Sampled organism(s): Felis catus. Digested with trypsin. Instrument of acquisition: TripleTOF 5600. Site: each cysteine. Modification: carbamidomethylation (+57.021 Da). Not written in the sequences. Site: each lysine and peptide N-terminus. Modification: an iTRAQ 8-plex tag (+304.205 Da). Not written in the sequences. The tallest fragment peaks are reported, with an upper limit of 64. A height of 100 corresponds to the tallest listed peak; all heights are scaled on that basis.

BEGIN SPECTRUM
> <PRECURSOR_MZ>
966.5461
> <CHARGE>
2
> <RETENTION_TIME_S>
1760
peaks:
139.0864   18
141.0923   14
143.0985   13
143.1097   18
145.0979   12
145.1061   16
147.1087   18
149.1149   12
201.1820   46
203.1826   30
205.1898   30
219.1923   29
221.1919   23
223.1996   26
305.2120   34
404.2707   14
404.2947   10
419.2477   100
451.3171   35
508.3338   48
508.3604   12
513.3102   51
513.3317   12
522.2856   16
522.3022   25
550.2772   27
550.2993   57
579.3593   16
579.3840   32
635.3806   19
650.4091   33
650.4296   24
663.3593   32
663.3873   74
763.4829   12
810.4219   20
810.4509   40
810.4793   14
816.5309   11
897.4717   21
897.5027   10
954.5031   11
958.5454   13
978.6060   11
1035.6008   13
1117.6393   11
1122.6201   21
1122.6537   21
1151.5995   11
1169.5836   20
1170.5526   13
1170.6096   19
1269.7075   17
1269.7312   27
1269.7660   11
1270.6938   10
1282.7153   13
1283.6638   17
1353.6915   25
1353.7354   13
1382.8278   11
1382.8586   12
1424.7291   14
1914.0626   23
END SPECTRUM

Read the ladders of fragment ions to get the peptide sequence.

With a charge of 2+, the precursor at m/z 966.5461 amounts to 1931.078 Da as a neutral molecule.

y ions: C-terminus first, starting mass water plus a proton (19.018):
y1 451.3171: +432.2993 = K(+304.21)
y2 508.3338: +57.0167 = G
y3 579.3840: +71.0502 = A
y4 650.4091: +71.0251 = A
y5 763.4829: +113.0738 = L/I
y 1035.6008: +272.1179 = a stretch of undetermined residues
y 1269.7075: +234.1067 = tentatively A + Y, or F + S, or H + P, order unknown
Remainder from the last y ion to MH+: 662.38 = a stretch of undetermined residues

b ladder, starting at 1.007 for a proton, read from the N-terminus:
b1 419.2477: +418.2404 = N with the terminal +304.21
b2 550.2993: +131.0516 = M
b3 663.3873: +113.0880 = L/I
b4 810.4509: +147.0636 = F
b5 897.4717: +87.0208 = S
b6 954.5031: +57.0314 = G
b8 1169.5836: +215.0805 = tentatively N + T, or Q + S, order unknown
b 1424.7291: +255.1455 = a stretch of undetermined residues
Mass difference, last b ion to MH+ minus H2O: 489.35 = a stretch of undetermined residues

These steps get as far as NMLFSG<gap 215.0805>LAAGK, leaving the gaps open. L stands for leucine or isoleucine, which have the same mass.

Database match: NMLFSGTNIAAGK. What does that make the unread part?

TN weighs 215.091, for the gap of 215.0805.
Whole peptide: calculated 1931.076 Da, measured 1931.078.

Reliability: 0.99
Assignments: 305.21 -> intact tag, 419.25 -> b1, 451.32 -> y1, 508.33 -> y2, 522.30 -> a2, 550.30 -> b2, 579.38 -> y3, 635.38 -> a3, 650.41 -> y4, 663.39 -> b3, 763.48 -> y5, 810.45 -> b4, 897.47 -> b5, 954.50 -> b6, 978.61 -> y7, 1035.60 -> y8, 1122.65 -> y9, 1151.60 -> b8-18, 1169.58 -> b8, 1269.71 -> y10, 1353.74 -> b10, 1424.73 -> b11